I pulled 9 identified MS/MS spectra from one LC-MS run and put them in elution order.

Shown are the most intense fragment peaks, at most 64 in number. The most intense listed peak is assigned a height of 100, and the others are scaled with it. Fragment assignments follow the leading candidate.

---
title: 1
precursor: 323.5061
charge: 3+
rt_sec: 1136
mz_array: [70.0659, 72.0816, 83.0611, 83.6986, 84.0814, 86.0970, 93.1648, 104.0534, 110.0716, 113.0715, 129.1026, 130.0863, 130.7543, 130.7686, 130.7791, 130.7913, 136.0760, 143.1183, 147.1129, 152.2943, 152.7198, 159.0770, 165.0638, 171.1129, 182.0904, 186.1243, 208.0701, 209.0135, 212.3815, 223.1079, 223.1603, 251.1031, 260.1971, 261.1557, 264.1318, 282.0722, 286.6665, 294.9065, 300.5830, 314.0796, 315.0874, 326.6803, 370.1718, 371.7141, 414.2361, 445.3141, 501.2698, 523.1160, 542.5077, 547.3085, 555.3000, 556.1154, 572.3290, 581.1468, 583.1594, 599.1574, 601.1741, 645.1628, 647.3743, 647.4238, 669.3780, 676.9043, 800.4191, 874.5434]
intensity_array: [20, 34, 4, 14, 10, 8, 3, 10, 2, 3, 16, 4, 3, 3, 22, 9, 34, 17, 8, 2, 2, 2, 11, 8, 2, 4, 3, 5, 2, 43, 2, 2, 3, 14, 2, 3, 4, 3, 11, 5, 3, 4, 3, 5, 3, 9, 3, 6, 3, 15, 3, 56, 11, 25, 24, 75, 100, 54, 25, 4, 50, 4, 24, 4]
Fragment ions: 147.1129 (y1), 260.1971 (y2), 445.3141 (y4), 223.1603 (y4++), 647.3743 (y6), 159.0770 (b2), 129.1026 (y1-H2O), 130.0863 (y1-NH3), 84.0814 (Imm-K-NH3), 86.0970 (Imm-L/I), 136.0760 (Imm-Y)
Best match: ASYSDGKLK - probable
Precursor error: -1.0 ppm
Matched intensity: 14%
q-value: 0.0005
Order not shown by the fragments: A1-S2, S4-D5, G6-K7

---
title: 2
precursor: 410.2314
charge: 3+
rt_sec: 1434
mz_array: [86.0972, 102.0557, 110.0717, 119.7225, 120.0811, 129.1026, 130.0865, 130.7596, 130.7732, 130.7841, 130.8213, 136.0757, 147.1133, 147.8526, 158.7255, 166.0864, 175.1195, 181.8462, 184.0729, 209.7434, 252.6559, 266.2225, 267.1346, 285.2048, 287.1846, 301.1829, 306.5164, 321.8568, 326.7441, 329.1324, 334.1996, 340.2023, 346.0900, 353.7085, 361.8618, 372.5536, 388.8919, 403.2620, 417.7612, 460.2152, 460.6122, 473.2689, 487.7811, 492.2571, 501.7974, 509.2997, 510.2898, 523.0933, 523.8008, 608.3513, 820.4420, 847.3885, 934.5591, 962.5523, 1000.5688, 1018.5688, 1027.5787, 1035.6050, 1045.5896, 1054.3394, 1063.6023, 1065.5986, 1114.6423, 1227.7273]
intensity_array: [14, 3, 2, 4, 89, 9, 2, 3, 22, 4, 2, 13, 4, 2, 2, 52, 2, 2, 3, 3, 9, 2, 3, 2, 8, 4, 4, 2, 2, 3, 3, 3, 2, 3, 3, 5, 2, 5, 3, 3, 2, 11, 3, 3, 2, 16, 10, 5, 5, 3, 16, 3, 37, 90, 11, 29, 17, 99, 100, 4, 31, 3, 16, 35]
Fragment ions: 166.0864 (y1), 267.1346 (y2), 285.2048 (b2), 962.5523 (b7), 1063.6023 (b8), 473.2689 (b7-NH3++), 1045.5896 (b8-H2O), 934.5591 (a7), 1035.6050 (a8), 102.0557 (Imm-E), 120.0811 (Imm-F), 136.0757 (Imm-Y)
Best match: KRKRTYETF - probable
Precursor error: -0.0 ppm
Matched intensity: 62%
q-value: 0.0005
Order not shown by the fragments: K1-R2, K3-E7

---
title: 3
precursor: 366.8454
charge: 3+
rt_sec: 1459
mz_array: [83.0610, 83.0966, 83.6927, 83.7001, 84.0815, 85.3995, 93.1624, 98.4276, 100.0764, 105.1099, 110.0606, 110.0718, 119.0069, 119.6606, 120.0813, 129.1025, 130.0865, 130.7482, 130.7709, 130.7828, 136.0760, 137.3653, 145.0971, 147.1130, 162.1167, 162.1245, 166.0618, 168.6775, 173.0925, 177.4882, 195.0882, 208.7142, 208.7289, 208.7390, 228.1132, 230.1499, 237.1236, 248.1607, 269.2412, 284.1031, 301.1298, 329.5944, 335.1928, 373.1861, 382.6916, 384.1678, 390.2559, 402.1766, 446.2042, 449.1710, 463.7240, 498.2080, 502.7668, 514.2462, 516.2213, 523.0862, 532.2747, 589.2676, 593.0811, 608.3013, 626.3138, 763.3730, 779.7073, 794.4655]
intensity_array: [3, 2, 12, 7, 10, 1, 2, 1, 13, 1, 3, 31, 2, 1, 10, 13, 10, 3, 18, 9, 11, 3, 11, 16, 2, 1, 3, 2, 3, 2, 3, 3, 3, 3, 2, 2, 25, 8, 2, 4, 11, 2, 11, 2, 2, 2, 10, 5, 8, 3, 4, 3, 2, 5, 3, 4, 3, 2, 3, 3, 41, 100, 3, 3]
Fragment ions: 147.1130 (y1), 248.1607 (y2), 335.1928 (y3), 626.3138 (y6), 763.3730 (y7), 463.7240 (y8++), 514.2462 (y9++), 173.0925 (b2), 129.1025 (y1-H2O), 130.0865 (y1-NH3), 230.1499 (y2-H2O), 608.3013 (y6-H2O), 373.1861 (y7-H2O++), 145.0971 (a2), 195.0882 (internal-HG), 301.1298 (internal-YH), 384.1678 (internal-TYH-H2O), 402.1766 (internal-TYH), 84.0815 (Imm-K-NH3), 110.0718 (Imm-H), 120.0813 (Imm-F), 136.0760 (Imm-Y)
Best match: ATYHGSFSTK - secure
Precursor error: +0.2 ppm
Matched intensity: 63%
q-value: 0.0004
Order not shown by the fragments: G5-F7

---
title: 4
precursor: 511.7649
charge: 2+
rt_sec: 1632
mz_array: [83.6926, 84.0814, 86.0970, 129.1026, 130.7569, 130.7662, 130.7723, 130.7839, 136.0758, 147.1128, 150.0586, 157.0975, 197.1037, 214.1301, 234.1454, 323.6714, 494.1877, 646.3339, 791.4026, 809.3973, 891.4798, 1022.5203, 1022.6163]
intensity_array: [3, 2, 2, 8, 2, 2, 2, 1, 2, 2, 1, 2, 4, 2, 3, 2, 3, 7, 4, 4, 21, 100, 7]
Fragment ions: 150.0586 (y1), 646.3339 (y6), 323.6714 (y6++), 809.3973 (y7), 214.1301 (b2), 197.1037 (b2-NH3), 1022.5203 (p), 136.0758 (Imm-Y)
Best match: GRYPVRSGM - probable
Precursor error: +2.5 ppm
Matched intensity: 66%
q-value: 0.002
Order not shown by the fragments: G1-R2, P4-G8

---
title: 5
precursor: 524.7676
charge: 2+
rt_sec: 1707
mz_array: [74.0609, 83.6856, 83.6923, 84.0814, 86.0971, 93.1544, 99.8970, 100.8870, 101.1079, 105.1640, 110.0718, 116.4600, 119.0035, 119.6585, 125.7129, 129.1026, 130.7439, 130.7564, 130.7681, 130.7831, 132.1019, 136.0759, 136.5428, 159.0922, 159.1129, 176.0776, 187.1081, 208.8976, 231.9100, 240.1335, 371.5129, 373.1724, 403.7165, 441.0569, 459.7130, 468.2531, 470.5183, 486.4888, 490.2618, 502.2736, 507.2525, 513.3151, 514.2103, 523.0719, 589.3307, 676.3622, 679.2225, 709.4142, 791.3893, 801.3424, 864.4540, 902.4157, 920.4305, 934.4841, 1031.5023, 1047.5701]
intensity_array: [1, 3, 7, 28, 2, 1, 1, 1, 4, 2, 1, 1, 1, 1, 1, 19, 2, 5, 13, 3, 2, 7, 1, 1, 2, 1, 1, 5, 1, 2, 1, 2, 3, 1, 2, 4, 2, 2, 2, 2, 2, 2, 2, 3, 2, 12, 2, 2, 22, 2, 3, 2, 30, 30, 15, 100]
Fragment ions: 132.1019 (y1), 490.2618 (y4), 589.3307 (y5), 676.3622 (y6), 791.3893 (y7), 920.4305 (y8), 373.1724 (b3), 902.4157 (y8-H2O), 240.1335 (b2-H2O), 101.1079 (a1), 84.0814 (Imm-K-NH3), 86.0971 (Imm-L/I)
Best match: KEDSVSRDL - secure
Precursor error: +0.9 ppm
Matched intensity: 29%
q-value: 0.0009
Order not shown by the fragments: S6-D8

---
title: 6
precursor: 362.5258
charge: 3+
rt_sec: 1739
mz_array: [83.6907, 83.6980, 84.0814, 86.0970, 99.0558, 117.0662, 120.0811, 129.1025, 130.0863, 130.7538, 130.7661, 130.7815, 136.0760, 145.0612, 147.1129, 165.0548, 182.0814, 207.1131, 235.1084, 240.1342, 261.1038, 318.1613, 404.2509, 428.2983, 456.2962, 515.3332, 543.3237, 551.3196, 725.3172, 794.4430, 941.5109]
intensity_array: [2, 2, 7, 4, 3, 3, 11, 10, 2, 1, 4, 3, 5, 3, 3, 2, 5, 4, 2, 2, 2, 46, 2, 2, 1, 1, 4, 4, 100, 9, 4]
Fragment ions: 147.1129 (y1), 404.2509 (y3), 551.3196 (y4), 794.4430 (y6), 941.5109 (y7), 145.0612 (b2), 129.1025 (y1-H2O), 130.0863 (y1-NH3), 117.0662 (a2), 84.0814 (Imm-K-NH3), 120.0811 (Imm-F)
Best match: GSFDKFKEK - secure
Precursor error: +0.2 ppm
Matched intensity: 23%
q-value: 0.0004
Order not shown by the fragments: G1-S2, D4-K5, K7-E8

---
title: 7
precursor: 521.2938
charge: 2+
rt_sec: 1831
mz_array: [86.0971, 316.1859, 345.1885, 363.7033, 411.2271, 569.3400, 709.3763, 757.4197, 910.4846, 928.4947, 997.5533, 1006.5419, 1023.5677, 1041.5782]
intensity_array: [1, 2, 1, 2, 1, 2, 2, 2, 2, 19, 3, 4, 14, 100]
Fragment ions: 316.1859 (y3), 569.3400 (y5), 757.4197 (y7), 363.7033 (b6++), 910.4846 (b8), 709.3763 (b6-NH3), 1041.5782 (p), 86.0971 (Imm-L/I)
Best match: QRSTPRPSL - probable
Precursor error: +0.3 ppm
Matched intensity: 73%
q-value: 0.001
Order not shown by the fragments: Q1-R2, S3-T4, P5-R6, P7-S8

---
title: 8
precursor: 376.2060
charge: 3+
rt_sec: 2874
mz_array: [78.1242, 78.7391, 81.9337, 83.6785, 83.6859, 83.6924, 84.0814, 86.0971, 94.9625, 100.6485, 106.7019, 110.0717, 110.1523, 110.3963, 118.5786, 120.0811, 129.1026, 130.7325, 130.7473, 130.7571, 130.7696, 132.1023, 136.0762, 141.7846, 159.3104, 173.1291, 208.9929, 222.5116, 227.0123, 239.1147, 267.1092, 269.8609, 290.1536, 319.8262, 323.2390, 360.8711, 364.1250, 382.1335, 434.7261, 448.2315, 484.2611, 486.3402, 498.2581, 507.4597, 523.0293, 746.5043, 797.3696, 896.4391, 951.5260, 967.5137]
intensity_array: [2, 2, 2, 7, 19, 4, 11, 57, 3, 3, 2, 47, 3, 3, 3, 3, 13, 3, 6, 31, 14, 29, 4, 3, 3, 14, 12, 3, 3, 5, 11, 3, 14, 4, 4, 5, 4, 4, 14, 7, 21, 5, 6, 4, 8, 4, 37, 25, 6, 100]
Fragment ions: 132.1023 (y1), 486.3402 (y4), 267.1092 (b2), 382.1335 (b3), 797.3696 (b6), 896.4391 (b7), 498.2581 (b8++), 364.1250 (b3-H2O), 239.1147 (a2), 84.0814 (Imm-K-NH3), 86.0971 (Imm-L/I), 110.0717 (Imm-H)
Best match: HEDKMRVVL - secure
Precursor error: -0.3 ppm
Matched intensity: 40%
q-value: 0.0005
Order not shown by the fragments: H1-E2, K4-M5

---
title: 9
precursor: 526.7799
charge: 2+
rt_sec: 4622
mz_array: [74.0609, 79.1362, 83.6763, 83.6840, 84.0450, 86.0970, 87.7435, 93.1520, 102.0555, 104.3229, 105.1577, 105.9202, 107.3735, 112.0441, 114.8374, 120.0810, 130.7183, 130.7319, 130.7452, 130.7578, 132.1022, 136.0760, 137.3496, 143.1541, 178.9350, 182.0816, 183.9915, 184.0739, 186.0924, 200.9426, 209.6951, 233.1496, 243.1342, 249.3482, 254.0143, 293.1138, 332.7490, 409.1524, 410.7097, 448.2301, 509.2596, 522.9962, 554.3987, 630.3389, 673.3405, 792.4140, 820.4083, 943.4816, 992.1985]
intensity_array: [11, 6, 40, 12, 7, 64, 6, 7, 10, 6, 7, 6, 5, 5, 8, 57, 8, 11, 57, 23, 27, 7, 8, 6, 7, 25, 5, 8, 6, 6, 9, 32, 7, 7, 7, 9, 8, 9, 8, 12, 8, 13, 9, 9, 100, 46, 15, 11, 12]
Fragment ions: 132.1022 (y1), 233.1496 (y2), 448.2301 (b4), 673.3405 (b6), 820.4083 (b7), 410.7097 (b7++), 792.4140 (a7), 74.0609 (Imm-T), 84.0450 (Imm-Q-NH3), 86.0970 (Imm-L/I), 120.0810 (Imm-F), 136.0760 (Imm-Y)
Best match: ARYGPQFTL - secure
Precursor error: +0.2 ppm
Matched intensity: 49%
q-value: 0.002
Order not shown by the fragments: A1-G4, P5-Q6

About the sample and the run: Taxonomy: Homo sapiens. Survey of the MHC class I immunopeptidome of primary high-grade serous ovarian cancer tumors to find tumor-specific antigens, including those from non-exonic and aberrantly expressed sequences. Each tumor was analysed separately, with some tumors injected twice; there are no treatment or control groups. Sample conditions: material: ovarian tumor tissue; clinical group: high-grade serous ovarian carcinoma; extract: MHC class I immunoprecipitated peptides (W6/32). Keep in mind that nobody digested this sample with a protease before measuring it. Spectra were acquired on Q Exactive HF.